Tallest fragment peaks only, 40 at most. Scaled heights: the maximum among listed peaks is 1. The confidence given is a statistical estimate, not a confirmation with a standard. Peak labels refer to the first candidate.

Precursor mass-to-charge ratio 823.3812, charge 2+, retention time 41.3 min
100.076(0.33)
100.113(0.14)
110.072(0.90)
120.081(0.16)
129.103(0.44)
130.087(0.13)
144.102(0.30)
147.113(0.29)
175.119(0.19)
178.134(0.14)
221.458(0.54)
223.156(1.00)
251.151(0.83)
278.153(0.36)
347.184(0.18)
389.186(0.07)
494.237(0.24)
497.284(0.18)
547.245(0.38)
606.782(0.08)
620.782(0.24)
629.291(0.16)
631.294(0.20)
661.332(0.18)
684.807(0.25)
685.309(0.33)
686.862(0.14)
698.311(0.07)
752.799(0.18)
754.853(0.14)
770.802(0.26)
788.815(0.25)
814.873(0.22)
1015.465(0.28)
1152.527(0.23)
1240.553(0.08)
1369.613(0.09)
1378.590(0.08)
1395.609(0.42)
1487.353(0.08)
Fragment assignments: y1 +K 147.11; y2 +M 278.15; y8 1015.47; y9 +H 1152.53; y11 +NE 1395.61; y11++ 698.31; y12++ +I 754.85; b2 +HI 251.15; b4 +NE 494.24; b5 +H 631.29; b9++ 547.25; b10 +F 1240.55; b10++ 620.78; b11++ +Q 684.81; y1-H2O 129.10; y1-NH3 130.09; y3-NH3 389.19; y11-NH3 1378.59; b3-H2O 347.18; a2 223.16; parent-NH3++ 814.87; H immonium 110.07; F immonium 120.08; b11++ M+1 685.31
Sequences that fit:
  HINEHSFNNFQMK - 0.99
Formula: C72H104N22O21S; Precursor mass error: +0.7 ppm; Matched intensity: 70%; Bonds covered: 8 of 12; From protein: Adenylate cyclase type 6 (ADCY6, O43306); Protein positions: 1072-1084

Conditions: Derived from Homo sapiens. Conditions of this sample: material: kidney tissue; method: LC-MS/MS, Q Exactive HF. The digesting enzyme was trypsin. The fragmentation method was HCD.